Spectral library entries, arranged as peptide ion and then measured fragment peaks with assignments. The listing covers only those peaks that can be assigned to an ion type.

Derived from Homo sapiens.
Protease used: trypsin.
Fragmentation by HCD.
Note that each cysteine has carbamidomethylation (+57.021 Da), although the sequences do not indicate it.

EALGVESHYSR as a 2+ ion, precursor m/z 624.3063
102.055;17 (a1+)
110.072;53 (imm H)
173.092;39 (a2+)
175.119;24 (y1+)
183.077;25 (b2-H2O+)
185.128;17 (int AL)
201.087;58 (b2+)
262.151;17 (y2+)
296.161;28 (b3-H2O+)
353.182;28 (b4-H2O+)
425.214;23 (y3+)
467.723;32 (y8++)
524.265;32 (y9++)
562.270;32 (y4+)
615.300;21 (p-H2O++)
649.306;60 (y5+)
778.348;100 (y6+)
877.417;23 (y7+)
934.439;100 (y8+)
1047.523;22 (y9+)
Conf.: confident